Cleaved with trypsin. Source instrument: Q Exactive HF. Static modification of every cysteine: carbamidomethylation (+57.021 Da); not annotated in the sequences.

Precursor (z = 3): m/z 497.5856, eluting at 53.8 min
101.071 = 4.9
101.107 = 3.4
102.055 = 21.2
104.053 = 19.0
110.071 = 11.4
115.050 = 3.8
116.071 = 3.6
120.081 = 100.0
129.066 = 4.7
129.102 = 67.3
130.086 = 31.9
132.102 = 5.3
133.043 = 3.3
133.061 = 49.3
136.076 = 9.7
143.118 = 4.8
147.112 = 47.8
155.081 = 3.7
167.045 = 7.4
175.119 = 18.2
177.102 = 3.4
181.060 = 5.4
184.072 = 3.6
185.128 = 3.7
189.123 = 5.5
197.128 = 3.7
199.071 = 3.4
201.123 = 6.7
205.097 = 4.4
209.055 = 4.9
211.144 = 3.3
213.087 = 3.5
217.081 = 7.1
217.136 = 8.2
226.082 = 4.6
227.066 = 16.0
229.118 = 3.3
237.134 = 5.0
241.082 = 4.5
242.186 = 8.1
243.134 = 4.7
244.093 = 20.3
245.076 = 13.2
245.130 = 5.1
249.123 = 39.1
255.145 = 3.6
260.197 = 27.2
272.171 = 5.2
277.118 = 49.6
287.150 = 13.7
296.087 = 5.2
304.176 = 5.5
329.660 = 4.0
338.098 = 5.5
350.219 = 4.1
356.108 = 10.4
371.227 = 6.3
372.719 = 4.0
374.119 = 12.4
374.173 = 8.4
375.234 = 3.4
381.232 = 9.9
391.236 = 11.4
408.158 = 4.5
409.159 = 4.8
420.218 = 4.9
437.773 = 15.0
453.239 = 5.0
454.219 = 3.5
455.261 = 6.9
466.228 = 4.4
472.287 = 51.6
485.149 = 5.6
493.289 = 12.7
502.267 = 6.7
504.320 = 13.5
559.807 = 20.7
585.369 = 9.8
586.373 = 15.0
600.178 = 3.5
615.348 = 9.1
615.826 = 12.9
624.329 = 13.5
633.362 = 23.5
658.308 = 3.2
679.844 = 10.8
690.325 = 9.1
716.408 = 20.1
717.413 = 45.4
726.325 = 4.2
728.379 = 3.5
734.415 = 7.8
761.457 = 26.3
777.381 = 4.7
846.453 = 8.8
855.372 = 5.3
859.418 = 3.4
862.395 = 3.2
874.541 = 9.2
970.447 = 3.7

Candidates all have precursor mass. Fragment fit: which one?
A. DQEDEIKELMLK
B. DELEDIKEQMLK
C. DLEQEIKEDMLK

A. Match counts for b and y ions: 12 for A, 4 for B and 4 for C.

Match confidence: firm
Annotated peaks: y1-H2O at 129.102, y1 at 147.112, y1-NH3 at 130.086, y2 at 260.197, y6 at 761.457, y5 at 633.362, imm. E at 102.055, y9++ at 559.807, b2 at 244.093, imm. M at 104.053, b2-NH3 at 227.066, y7++ at 437.773, y10++ at 624.329, y4 at 504.320, y8-H2O++ at 493.289, internal EDE at 374.119, y3 at 391.236, y11-NH3++ at 679.844, b3-NH3 at 356.108, y6++ at 381.232, y7 at 874.541, y5-H2O at 615.348, internal ELM at 374.173, y2-H2O at 242.186, internal KELM at 502.267, internal EIK at 371.227, imm. Q at 101.071, b2-H2O at 226.082, y6-NH3++ at 372.719, b5-NH3 at 600.178, imm. K at 101.107